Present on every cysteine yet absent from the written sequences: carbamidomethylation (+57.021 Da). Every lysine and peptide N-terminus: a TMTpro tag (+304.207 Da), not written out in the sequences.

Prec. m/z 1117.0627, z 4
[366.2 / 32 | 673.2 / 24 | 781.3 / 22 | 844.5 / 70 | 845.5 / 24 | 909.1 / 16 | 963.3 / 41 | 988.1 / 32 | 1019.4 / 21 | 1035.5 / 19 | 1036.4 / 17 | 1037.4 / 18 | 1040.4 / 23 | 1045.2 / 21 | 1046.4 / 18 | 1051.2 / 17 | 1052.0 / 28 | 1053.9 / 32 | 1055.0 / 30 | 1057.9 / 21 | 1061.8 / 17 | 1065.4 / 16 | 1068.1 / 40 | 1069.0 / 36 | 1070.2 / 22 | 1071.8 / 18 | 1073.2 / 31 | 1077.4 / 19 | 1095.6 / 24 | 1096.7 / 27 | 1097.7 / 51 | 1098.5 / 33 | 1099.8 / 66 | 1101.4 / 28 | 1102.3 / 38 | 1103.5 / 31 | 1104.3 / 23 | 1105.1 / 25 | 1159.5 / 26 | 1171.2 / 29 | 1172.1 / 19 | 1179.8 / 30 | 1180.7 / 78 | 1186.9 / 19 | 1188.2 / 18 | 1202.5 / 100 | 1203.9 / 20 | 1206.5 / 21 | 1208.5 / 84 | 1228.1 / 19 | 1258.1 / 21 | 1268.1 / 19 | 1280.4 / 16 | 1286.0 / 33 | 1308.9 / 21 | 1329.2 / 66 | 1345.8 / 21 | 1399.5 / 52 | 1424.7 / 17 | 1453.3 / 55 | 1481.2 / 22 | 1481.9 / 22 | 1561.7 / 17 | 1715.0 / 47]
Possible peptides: {"EHQEQEPELGGAHAANVASVPIATYGPVS(ph)PTVSFQPLPR": "70%", "EHQEQEPELGGAHAANVASVPIATYGPVSPT(ph)VSFQPLPR": "10%", "something else": "20%"}
Positional isomers that this scan does not fully resolve.
Source protein: Mitochondrial antiviral-signaling protein (Mavs, Q8VCF0); Protein positions: 192-230; Species: Mus musculus; Neutral mass: 4464.222 Da
Annotation, taking the likeliest candidate:
844.5  y7
1286.0  b34^3
1053.9  y19^2
988.1  b26^3
1179.8  b20^2
1171.2  b20-18^2
845.5  y7+i
1481.2  b26^2
1045.2  y19-18^2
1424.7  b9
1561.7  y14

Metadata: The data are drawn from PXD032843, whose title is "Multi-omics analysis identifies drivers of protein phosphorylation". The sample is from Mus musculus. Conditions of this sample: strain: Collaborative Cross strains (mixed in multiplex); material: kidney; treatment: fasted 6 hours; extract: Fe-NTA phosphopeptide enrichment; multiplexed samples: male and female mice of 58 Collaborative Cross strains plus pooled reference. Digestion protease: trypsin. Peptides were fragmented with CID. Low-resolution MS/MS; allow 0.5 m/z on fragment masses.